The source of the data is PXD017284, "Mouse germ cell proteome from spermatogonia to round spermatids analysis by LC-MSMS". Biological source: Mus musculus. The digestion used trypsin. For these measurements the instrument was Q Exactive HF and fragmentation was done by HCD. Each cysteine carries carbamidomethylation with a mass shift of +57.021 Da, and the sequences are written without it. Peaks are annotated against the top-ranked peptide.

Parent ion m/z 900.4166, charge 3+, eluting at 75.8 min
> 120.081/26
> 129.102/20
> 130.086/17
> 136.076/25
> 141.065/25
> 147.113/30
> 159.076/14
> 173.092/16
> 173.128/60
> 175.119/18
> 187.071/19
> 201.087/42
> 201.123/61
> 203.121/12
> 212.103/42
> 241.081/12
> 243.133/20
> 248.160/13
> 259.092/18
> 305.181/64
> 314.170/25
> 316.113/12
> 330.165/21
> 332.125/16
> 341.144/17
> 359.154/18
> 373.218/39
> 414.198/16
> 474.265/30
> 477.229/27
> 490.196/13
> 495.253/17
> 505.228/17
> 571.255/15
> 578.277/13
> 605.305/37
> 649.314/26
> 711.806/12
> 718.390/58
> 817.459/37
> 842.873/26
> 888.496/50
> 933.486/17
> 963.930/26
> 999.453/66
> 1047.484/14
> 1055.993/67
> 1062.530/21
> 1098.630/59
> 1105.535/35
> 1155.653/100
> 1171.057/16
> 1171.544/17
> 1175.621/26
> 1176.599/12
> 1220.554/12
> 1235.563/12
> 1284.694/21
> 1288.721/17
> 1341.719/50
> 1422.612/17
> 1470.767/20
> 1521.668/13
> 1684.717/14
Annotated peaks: y1-18 = 129.102, y1-17 = 130.086, immonium Y = 136.076, b2-18 = 141.065, y1 = 147.113, b2 = 159.076, b3-18 = 212.103, y2 = 248.160, y3 = 305.181, int(LAE) = 314.170, int(AEM) = 332.125, b4-18 = 341.144, b4 = 359.154, y5 = 477.229, b5 = 490.196, b6-18 = 571.255, y6 = 578.277, y7 = 649.314, y14(2+) = 711.806, y16(2+) = 842.873, y18(2+) = 963.930, y19(2+) = 999.453, y20-17(2+) = 1047.484, y20(2+) = 1055.993, y21(2+) = 1105.535, y22(2+) = 1171.057, y12 = 1220.554, y23(2+) = 1235.563, y14 = 1422.612, y15 = 1521.668
Top candidate: GTAEMVLAELYVSDREGNDATGDGTK
Match probability: 99%
Molecular formula: C111H179N31O45S; Calculated monoisotopic mass: 2698.2392 Da; Precursor error: -4.2 ppm; Explained intensity: 42%; Source protein: Asparagine--tRNA ligase, cytoplasmic (Nars1, Q8BP47); Position in protein: 8-33; Neutral mass: 2698.228 Da; Order not fixed by the main ion series: G1-T2, E9-L10, S13-D14, R15-D19, G22-D23